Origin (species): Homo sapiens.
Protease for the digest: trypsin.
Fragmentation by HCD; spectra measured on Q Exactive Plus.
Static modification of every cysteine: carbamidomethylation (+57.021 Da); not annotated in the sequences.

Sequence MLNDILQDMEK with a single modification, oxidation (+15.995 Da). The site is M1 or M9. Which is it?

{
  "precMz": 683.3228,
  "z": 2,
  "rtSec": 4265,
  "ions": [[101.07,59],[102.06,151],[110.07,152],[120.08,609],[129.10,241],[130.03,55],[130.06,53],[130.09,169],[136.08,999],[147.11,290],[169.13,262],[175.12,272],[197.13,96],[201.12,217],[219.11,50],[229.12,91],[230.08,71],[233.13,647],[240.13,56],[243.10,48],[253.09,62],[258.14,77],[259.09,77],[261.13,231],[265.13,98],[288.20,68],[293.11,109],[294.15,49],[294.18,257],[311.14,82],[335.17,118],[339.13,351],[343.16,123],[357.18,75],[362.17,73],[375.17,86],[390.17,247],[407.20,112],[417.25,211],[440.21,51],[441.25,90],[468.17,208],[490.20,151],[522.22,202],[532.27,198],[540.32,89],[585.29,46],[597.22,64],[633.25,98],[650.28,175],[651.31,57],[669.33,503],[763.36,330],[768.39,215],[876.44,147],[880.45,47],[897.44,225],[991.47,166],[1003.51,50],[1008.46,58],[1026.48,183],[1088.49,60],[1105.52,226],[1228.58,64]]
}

The modification is placed on M1, which gives M[Oxidation]LNDILQDMEK. The ion evidence from b2 at 261.13, y6 at 763.36 and y9 at 1105.52 matches a modified M1 and not a modification on M9.

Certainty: 99%
Peak annotations: 101.07 imm(Q); 102.06 imm(E); 129.10 y1-H2O; 130.09 y1-NH3; 147.11 y1; 197.13 b2-CH4SO; 233.13 a2; 258.14 y2-H2O; 261.13 b2; 343.16 LND internal; 357.18 LQD internal; 375.17 b3; 390.17 y3-NH3; 407.20 y3; 490.20 b4; 522.22 y4; 633.25 y5-NH3; 650.28 y5; 763.36 y6; 876.44 y7; 991.47 y8; 1088.49 y9-NH3; 1105.52 y9